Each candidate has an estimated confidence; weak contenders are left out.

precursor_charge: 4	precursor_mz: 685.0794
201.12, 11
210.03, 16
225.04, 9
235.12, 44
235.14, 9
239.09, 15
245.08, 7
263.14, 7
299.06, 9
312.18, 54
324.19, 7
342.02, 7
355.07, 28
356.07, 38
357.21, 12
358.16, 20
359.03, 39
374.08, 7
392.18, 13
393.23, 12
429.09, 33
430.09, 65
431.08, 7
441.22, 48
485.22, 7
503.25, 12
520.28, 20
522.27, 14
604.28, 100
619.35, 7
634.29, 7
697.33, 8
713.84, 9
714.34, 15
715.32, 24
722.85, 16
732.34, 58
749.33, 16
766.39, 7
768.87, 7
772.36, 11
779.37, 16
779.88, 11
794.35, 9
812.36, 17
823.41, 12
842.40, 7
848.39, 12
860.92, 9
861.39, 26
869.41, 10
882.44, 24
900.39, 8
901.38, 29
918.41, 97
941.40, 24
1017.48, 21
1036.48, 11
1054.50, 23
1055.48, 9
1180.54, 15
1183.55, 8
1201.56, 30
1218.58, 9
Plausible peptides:
* HPM(+15.99)TTLDELFKDIYVGEQYEHR - secure, 99%
Precursor mass error: +1.1 ppm
Ion assignments:
235.12  b2
245.08  internal-DE
263.14  internal-YV
312.18  y2
357.21  internal-KDI
358.16  y5-NH3(2+)
392.18  internal-DIY
441.22  y3
520.28  internal-KDIY
604.28  y4
697.33  b6
713.84  b12-H2O(2+)
714.34  y5-H2O
715.32  y5-NH3
722.85  b12(2+)
732.34  y5
768.87  y12(2+)
794.35  b7-H2O
812.36  b7
842.40  y13(2+)
860.92  b14(2+)
861.39  y6
900.39  y7-H2O
901.38  y7-NH3
918.41  y7
941.40  b8
1017.48  y8
1036.48  b9-H2O
1054.50  b9
1180.54  y9
1183.55  b10-H2O
1201.56  b10

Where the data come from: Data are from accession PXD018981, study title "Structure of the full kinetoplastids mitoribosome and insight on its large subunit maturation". Organisms in this study: Leishmania tarentolae and Trypanosoma cruzi cruzi. Protease: trypsin. Mass spectrometer used: Q Exactive.